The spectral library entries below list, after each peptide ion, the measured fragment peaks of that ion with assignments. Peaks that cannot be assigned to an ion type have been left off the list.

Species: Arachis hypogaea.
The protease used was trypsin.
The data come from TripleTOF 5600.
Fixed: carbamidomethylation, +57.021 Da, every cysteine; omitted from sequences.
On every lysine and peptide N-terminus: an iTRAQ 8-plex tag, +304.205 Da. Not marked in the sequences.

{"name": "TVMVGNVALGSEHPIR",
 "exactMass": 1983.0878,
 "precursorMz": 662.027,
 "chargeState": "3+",
 "mz_values": [110.072, 175.120, 305.211, 368.224, 406.255, 477.335, 505.326, 522.315, 636.367, 738.389, 795.403, 906.513, 908.493, 979.542, 1076.598],
 "intensity_values": [44, 42, 28, 25, 27, 22, 79, 40, 91, 24, 100, 70, 34, 28, 25],
 "ann": ["immonium H", "y1", "intact tag", "y3-17", "b1", "a2", "b2", "y4", "b3", "y6", "y7", "b6", "y8", "y9", "b8"]}
Certainty: secure

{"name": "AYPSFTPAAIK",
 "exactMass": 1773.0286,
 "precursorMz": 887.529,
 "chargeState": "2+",
 "mz_values": [136.076, 305.209, 376.249, 451.316, 511.307, 539.307, 803.522, 971.523, 1210.631, 1235.727, 1398.775],
 "intensity_values": [35, 49, 100, 81, 39, 97, 82, 44, 29, 39, 39],
 "ann": ["immonium Y", "intact tag", "b1", "y1", "a2", "b2", "y5", "b6", "b9", "y9", "y10"]}
Certainty: secure